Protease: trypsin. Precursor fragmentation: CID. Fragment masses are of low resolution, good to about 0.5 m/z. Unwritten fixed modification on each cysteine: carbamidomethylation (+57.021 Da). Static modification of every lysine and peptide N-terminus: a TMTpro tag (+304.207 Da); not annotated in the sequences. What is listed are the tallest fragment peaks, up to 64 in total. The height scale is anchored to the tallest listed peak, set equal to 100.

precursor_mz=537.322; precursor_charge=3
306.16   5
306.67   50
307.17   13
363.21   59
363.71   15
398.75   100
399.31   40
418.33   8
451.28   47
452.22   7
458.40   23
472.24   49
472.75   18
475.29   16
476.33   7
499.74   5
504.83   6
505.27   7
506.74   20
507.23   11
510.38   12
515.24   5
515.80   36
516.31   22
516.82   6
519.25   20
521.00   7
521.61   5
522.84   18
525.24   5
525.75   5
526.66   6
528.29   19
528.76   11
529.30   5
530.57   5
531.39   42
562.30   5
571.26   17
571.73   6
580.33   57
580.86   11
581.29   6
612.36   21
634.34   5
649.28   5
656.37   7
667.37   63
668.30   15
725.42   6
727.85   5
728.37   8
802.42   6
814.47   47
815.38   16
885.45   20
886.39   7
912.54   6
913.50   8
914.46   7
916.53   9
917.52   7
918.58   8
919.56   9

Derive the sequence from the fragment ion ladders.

The precursor ion (m/z 537.322, charge 3+) has a neutral mass of 1608.944 Da.

y series, reading in from the C-terminus, initial value water plus a proton (19.018):
y1 451.28: +432.26 = K(+304.21)
y2 580.33: +129.05 = E
y3 667.37: +87.04 = S
y4 814.47: +147.10 = F
y5 885.45: +70.98 = A
Gap from the last y ion to MH+: 724.50 = a gap of unknown composition

b ladder, starting at 1.007 for a proton, read from the N-terminus:
b2 475.29: +474.28 = maybe A + V, or G + L/I, after taking off the terminal +304.21; order not shown
b3 612.36: +137.07 = H
b4 725.42: +113.06 = L/I

These singly charged ions give only part of the sequence: [gap 474.28]HLAFSEK. L stands for leucine or isoleucine, which have the same mass.

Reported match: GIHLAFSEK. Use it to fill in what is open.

474.28 = [TMTpro]-GI (calculated 474.313)
Whole peptide: calculated 1608.948 Da, measured 1608.944.

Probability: 0.99
Assigned peaks: 398.75 (b5++) | 667.37 (y3+) | 363.21 (b4++) | 580.33 (y2+) | 306.67 (b3++) | 472.24 (b6++) | 451.28 (y1+) | 814.47 (y4+) | 531.39 (parent-H2O+++) | 515.80 (b7++) | 612.36 (b3+) | 885.45 (y5+) | 506.74 (b7-H2O++) | 571.26 (b8-H2O++) | 475.29 (b2+) | 815.38 (y4+ M+1) | 668.30 (y3+ M+1) | 452.22 (y1+ M+1) | 476.33 (b2+ M+1) | 886.39 (y5+ M+1) | 725.42 (b4+) | 499.74 (y6++) | 562.30 (y2-H2O+)